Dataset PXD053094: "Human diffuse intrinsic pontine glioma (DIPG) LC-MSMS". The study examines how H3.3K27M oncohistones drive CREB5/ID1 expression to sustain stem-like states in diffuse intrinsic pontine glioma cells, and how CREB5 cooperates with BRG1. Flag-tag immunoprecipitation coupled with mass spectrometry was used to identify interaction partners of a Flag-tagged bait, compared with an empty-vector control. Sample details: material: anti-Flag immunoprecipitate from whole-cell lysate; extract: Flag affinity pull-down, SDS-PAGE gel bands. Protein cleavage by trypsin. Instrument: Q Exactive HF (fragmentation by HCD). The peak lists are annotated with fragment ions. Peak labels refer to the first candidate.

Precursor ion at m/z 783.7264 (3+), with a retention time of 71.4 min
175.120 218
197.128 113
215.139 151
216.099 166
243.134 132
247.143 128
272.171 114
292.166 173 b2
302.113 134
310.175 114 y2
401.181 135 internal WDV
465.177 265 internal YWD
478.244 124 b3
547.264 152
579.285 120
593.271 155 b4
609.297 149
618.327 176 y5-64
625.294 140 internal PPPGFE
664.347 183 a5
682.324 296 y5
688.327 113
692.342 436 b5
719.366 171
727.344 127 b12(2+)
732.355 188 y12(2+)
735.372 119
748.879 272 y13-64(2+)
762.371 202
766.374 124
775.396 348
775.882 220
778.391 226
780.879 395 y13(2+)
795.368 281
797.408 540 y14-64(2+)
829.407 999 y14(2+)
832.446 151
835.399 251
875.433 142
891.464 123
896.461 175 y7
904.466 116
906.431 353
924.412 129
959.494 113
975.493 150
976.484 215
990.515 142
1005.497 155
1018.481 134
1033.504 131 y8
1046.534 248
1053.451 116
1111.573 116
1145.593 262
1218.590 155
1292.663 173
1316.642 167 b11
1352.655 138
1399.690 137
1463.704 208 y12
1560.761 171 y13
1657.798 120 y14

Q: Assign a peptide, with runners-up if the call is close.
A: KYWDVPPPGFEHITPM[+15.9949]QYK (confidence 0.90)

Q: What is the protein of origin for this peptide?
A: Splicing factor U2AF 65 kDa subunit (U2AF2, P26368), residues 90 to 108.